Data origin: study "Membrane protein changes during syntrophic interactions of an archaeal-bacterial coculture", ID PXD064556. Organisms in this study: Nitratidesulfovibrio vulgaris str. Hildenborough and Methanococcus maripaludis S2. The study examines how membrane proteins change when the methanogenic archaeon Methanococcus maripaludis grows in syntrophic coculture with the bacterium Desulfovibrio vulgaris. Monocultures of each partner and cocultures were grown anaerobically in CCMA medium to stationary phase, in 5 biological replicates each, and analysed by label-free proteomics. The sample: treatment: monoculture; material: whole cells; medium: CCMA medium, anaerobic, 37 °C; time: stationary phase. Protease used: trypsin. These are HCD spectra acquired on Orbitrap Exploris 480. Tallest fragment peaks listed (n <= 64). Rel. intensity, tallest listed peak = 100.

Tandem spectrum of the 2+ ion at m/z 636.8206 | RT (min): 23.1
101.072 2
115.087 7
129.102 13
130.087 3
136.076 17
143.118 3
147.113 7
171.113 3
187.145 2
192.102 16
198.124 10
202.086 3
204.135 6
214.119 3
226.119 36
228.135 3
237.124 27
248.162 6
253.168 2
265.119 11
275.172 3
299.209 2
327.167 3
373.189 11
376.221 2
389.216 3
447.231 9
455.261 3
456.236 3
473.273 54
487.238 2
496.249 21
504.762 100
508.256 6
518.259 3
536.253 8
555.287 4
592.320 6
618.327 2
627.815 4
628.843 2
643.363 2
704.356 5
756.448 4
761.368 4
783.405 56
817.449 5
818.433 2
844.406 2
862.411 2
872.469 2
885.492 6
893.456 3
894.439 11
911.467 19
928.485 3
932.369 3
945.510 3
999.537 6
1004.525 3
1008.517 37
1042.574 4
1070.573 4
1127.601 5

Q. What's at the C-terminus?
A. Lysine [K].

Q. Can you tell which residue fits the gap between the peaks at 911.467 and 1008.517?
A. Here the gap is 97.050, a match for proline (P) with its residue mass of 97.053.

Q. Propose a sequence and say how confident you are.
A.
#1 YTPQFYPGATK, probability 99%

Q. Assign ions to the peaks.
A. 504.762: y9++; 783.405: y7; 473.273: y5; 1008.517: y9; 226.119: int. PQ; 237.124: a2; 496.249: y9-NH3++; 911.467: y8; 136.076: immonium Y; 129.102: y1-H2O; 265.119: b2; 373.189: int. PQF; 894.439: y8-NH3; 198.124: int. PQ-CO; 447.231: y8-H2O++; 536.253: int. PQFY; 147.113: y1; 248.162: y2; 555.287: y10++; 627.815: parent-H2O++; 455.261: y5-H2O; 130.087: y1-NH3; 327.167: int. TPQ; 456.236: y8++; 228.135: y5-H2O++; 893.456: y8-H2O; 376.221: y4; 618.327: y6-H2O; 101.072: immonium Q

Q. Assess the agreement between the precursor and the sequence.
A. Theoretical m/z 636.8166; mass error +6.3 ppm.

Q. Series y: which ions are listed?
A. y1, y2, y4, y5, y7, y8, y9 and y10.

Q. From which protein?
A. Methyl-coenzyme M reductase subunit gamma (mcrG, Q6LWZ6, Methanococcus maripaludis), residues 3 to 13.